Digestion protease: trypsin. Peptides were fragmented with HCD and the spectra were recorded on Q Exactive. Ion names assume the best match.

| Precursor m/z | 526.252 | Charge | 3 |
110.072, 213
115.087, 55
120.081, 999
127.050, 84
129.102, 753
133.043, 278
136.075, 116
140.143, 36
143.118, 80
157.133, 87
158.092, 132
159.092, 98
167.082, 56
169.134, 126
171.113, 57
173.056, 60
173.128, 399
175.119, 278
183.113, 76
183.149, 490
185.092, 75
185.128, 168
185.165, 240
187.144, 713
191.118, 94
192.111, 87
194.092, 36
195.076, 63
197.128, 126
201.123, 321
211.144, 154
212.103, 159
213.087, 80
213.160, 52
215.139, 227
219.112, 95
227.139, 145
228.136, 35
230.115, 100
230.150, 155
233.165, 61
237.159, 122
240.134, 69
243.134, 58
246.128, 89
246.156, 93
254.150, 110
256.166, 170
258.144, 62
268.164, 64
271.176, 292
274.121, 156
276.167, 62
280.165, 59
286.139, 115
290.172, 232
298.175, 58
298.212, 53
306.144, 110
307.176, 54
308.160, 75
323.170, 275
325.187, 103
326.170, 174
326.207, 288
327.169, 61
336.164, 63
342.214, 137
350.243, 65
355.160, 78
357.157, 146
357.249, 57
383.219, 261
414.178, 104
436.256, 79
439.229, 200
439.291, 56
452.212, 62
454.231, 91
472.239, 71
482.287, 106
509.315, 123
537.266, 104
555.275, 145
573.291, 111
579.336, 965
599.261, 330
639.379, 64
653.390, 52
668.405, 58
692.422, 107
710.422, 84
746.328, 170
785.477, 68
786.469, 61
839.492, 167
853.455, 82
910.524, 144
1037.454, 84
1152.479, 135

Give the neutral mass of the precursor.
With 1.00728 as the proton mass, (m/z − 1.00728) × 3 = 1575.734 Da.

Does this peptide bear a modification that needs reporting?
Yes, report carbamidomethylation on C10.

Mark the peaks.
175.119 -> y1 +R, 276.167 -> y2 +T, 439.229 -> y3 +Y, 599.261 -> y4 +C[Carbamidomethyl], 746.328 -> y5 +F, 1037.454 -> y8 +GSF, 1152.479 -> y9 +D, 215.139 -> b2 +TI, 158.092 -> y1-NH3, 197.128 -> b2-H2O, 187.144 -> a2, 286.139 -> internal-LDG, 326.170 -> internal-PLD, 120.081 -> immonium F, 133.043 -> immonium C(cam), 136.075 -> immonium Y

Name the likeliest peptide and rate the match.
TIPLDGSFFC[Carbamidomethyl]YTR
Assignment confidence: 99%